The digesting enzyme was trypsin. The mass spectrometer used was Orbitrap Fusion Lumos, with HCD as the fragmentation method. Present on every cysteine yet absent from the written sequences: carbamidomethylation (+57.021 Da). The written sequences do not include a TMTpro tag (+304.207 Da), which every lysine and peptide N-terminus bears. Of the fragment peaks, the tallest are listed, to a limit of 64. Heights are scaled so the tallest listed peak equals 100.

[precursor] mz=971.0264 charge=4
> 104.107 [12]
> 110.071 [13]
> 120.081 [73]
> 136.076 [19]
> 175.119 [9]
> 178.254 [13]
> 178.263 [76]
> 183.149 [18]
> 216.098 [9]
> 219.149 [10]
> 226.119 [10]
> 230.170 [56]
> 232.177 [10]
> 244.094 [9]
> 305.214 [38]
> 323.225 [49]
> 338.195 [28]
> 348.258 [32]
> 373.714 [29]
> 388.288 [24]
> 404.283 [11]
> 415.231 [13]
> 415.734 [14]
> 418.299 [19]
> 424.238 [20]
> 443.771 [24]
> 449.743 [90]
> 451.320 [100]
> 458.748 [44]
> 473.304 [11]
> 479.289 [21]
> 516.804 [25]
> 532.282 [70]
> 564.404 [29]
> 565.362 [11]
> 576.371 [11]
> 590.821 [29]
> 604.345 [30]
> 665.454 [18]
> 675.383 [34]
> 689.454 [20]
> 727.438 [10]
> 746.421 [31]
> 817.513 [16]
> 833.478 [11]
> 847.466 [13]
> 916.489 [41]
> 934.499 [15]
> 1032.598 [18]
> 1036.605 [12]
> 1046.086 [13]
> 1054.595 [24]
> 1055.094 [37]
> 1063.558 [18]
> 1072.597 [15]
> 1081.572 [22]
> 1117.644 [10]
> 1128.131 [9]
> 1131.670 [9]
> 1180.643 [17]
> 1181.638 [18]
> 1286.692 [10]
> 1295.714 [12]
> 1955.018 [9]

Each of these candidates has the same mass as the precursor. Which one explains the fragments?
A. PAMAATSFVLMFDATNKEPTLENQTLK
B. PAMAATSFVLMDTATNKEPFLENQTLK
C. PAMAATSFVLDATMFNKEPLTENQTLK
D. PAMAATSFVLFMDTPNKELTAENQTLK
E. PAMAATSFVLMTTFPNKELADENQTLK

Result: E, PAMAATSFVLMTTFPNKELADENQTLK.

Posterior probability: 90%
Peak labels: 451.320 = y1; 564.404 = y2; 665.454 = y3; 1036.605 = y6; 1054.595 = y13++; 1128.131 = y14++; 473.304 = b2; 604.345 = b3; 675.383 = b4; 746.421 = b5; 847.466 = b6; 934.499 = b7; 1081.572 = b8; 1180.643 = b9; 1046.086 = y13-NH3++; 916.489 = b7-H2O; 1063.558 = b8-H2O; 120.081 = Imm-F; 305.214 = intact tag; 1055.094 = y13++ isotope; 1181.638 = b9 isotope